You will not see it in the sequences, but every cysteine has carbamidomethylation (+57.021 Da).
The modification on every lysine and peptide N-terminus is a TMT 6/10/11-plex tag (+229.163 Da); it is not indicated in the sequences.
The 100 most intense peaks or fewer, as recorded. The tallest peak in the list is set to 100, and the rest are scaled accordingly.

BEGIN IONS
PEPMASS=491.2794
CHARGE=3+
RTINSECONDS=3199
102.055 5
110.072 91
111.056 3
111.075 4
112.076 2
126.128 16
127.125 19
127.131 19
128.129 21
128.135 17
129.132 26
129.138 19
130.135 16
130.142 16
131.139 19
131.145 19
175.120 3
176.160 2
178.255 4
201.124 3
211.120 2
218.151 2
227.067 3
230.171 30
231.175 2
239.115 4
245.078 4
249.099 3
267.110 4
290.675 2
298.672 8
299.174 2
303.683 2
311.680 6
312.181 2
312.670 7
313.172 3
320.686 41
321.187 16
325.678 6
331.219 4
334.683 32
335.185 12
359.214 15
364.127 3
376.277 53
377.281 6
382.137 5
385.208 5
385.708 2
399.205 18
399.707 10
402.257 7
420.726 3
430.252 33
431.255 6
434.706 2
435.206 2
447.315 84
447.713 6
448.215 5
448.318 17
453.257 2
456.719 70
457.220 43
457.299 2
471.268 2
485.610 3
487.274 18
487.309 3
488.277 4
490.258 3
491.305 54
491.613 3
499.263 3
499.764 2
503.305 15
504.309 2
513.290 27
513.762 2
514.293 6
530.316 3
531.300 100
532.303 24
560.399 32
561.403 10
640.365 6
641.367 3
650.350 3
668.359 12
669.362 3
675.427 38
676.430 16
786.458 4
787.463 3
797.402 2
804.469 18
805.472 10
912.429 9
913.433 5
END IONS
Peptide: EATHEDIAK [very strong, 99%]
Elemental formula: C58[13C]8H108N14[15N]2O21; Precursor error: +5.4 ppm; Matched intensity: 84%; Cleavages seen: 8 of 8; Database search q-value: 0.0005; Protein match: Ribonucleoside-diphosphate reductase (Dhaf_0267, B8G0R6); Protein positions: 909-917; Neutral mass: 1470.816 Da
Fragment matches: 102.06 -> Imm-E, 110.07 -> Imm-H, 111.08 -> Imm-H isotope, 126.13 -> reporter, 127.13 -> reporter, 127.13 -> reporter, 128.13 -> reporter, 128.14 -> reporter, 129.13 -> reporter, 129.14 -> reporter, 130.14 -> reporter, 130.14 -> reporter, 131.14 -> reporter, 131.15 -> reporter, 211.12 -> internal TH-CO, 227.07 -> internal ED-H2O, 230.17 -> cleaved tag, 231.18 -> cleaved tag isotope, 239.12 -> internal TH, 245.08 -> internal ED, 249.10 -> internal HE-H2O, 267.11 -> internal HE, 325.68 -> b4-H2O 2+, 331.22 -> a1, 334.68 -> b4 2+, 335.19 -> b4 2+ isotope, 359.21 -> b1, 364.13 -> internal HED-H2O, 376.28 -> y1, 377.28 -> y1 isotope, 382.14 -> internal HED, 399.21 -> b5 2+, 399.71 -> b5 2+ isotope, 402.26 -> a2, 430.25 -> b2, 431.26 -> b2 isotope, 447.32 -> y2, 447.71 -> b6-H2O 2+, 448.22 -> b6-H2O 2+ isotope, 448.32 -> y2 isotope, 456.72 -> b6 2+, 457.22 -> b6 2+ isotope, 471.27 -> y6 2+, 503.31 -> a3, 504.31 -> a3 isotope, 513.29 -> b3-H2O, 514.29 -> b3-H2O isotope, 531.30 -> b3, 532.30 -> b3 isotope, 560.40 -> y3, 561.40 -> y3 isotope, 640.37 -> a4, 641.37 -> a4 isotope, 650.35 -> b4-H2O, 668.36 -> b4, 669.36 -> b4 isotope, 675.43 -> y4, 676.43 -> y4 isotope, 786.46 -> y5-H2O, 787.46 -> y5-H2O isotope, 797.40 -> b5, 804.47 -> y5, 805.47 -> y5 isotope, 912.43 -> b6, 913.43 -> b6 isotope

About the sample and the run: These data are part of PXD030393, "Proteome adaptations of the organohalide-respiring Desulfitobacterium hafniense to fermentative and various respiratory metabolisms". The sample was prepared from Desulfitobacterium hafniense DCB-2. Protease: trypsin. Spectra from Orbitrap Fusion Lumos, fragmentation method HCD.